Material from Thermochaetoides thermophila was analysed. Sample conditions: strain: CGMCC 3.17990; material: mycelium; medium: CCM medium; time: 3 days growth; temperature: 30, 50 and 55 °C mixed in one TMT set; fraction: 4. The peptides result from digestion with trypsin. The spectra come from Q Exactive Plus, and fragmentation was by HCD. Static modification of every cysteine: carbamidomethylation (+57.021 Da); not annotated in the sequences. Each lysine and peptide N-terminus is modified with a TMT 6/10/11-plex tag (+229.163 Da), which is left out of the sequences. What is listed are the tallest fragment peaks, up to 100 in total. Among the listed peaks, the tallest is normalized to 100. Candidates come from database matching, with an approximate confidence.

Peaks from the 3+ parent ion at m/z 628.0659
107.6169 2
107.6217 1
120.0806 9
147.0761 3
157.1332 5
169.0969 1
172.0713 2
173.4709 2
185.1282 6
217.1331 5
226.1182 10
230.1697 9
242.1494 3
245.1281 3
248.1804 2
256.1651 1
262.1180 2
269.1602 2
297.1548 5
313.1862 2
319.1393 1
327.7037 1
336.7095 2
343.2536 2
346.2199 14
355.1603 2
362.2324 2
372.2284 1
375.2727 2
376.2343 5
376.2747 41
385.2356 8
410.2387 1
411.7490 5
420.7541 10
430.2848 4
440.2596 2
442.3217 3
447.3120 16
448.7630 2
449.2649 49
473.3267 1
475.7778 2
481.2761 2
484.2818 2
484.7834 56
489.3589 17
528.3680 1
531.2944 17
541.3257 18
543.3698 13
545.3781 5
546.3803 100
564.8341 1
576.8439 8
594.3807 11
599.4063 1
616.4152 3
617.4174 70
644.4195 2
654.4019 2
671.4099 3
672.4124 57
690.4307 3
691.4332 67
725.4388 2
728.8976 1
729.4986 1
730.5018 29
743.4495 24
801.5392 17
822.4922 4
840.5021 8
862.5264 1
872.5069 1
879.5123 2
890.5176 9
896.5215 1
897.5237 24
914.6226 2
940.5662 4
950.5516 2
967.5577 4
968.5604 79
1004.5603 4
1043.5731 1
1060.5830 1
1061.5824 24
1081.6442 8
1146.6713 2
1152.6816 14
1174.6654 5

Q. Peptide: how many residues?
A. Residue count: 15.

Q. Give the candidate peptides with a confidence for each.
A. {"SIIEPAGALAIAGLK": "almost certain, 98%"}

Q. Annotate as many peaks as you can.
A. y1 at 376.27 | y2 at 489.36 | y3 at 546.38 | y4 at 617.42 | y5 at 730.50 | y6 at 801.54 | y7 at 914.62 | b2 at 430.28 | b3 at 543.37 | b4 at 672.41 | b6 at 840.50 | b7 at 897.52 | b8 at 968.56 | b9 at 1081.64 | b10 at 1152.68 | y3-H2O at 528.37 | y4-H2O at 599.41 | b4-H2O at 654.40 | b6-H2O at 822.49 | b7-H2O at 879.51 | b8-H2O at 950.55 | a4 at 644.42 | a8 at 940.57 | internal AL-CO at 157.13 | internal PA at 169.10 | internal AL at 185.13 | internal PAG at 226.12 | internal GAL at 242.15 | internal ALA at 256.17 | internal PAGA at 297.15 | internal AGAL at 313.19 | internal EPAG at 355.16 | internal PAGAL at 410.24 | internal PAGALA at 481.28 | whole tag at 230.17